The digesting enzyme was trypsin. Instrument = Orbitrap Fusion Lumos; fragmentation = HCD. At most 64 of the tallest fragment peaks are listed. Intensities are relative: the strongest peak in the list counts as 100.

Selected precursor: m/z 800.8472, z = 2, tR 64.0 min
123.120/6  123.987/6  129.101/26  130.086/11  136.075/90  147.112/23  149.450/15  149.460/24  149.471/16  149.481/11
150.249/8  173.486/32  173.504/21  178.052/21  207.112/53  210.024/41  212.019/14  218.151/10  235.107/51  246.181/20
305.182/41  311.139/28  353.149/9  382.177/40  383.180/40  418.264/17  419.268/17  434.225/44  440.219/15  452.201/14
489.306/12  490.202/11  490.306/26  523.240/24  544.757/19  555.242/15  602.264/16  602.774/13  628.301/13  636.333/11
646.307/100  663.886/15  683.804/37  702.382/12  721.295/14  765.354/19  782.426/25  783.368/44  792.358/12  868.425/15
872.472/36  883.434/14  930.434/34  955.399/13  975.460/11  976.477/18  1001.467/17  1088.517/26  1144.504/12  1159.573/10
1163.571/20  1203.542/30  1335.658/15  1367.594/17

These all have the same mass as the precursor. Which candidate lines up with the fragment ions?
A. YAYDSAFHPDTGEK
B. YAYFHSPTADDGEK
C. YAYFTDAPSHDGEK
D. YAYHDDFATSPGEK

A fits best.

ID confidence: 0.99
Ions assigned: y(6) = 646.307, imm Y = 136.075, a(2) = 207.112, b(2) = 235.107, y(7) = 783.368, y(4) = 434.225, y(7)-H2O(2+) = 383.180, y(12)(2+) = 683.804, y(8) = 930.434, y(11) = 1203.542, y(10) = 1088.517, y(1)-H2O = 129.101, y(1) = 147.112, y(10)(2+) = 544.757, y(7)-H2O = 765.354, y(9) = 1001.467, y(11)(2+) = 602.264, y(6)-H2O = 628.301, b(8) = 955.399, y(1)-NH3 = 130.086